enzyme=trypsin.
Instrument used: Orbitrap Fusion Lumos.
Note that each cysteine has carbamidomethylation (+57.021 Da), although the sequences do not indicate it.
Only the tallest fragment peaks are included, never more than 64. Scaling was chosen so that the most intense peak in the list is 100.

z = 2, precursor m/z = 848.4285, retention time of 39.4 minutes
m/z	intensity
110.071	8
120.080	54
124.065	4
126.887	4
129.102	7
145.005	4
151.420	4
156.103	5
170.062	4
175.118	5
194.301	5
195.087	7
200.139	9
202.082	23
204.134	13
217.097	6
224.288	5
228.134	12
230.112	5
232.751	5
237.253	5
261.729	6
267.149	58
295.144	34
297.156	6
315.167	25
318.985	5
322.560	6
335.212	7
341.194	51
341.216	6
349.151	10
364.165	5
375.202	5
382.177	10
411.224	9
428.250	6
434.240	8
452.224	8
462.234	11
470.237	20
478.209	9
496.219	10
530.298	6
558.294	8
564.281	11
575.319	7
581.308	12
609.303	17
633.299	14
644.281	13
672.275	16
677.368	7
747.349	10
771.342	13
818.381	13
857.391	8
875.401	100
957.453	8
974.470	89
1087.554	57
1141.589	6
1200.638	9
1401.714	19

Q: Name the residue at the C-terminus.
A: Lysine [K].

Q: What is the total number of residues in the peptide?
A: Peptide length = 15 residues.

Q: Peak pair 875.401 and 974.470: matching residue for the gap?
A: Gap 99.069: valine (V), residue mass 99.068.

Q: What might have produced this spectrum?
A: FFSNLLVGANYEHGK (prob. 0.99)

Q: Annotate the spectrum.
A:
* 110.071 = imm H
* 120.080 = imm F
* 129.102 = y1-H2O
* 195.087 = internal HG
* 200.139 = internal NL-CO
* 202.082 = internal SN
* 204.134 = y2
* 228.134 = internal NL
* 267.149 = a2
* 295.144 = b2
* 297.156 = internal SNL-H2O
* 315.167 = internal SNL
* 341.194 = y3
* 341.216 = internal NLL
* 349.151 = internal FSN
* 364.165 = b3-H2O
* 382.177 = b3
* 428.250 = internal SNLL
* 452.224 = y4-H2O
* 462.234 = internal FSNL
* 470.237 = y4
* 478.209 = b4-H2O
* 496.219 = b4
* 581.308 = a5
* 609.303 = b5
* 633.299 = y5
* 747.349 = y6
* 818.381 = y7
* 857.391 = y8-H2O
* 875.401 = y8
* 974.470 = y9
* 1087.554 = y10
* 1200.638 = y11
* 1401.714 = y13

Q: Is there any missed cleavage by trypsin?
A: None were missed.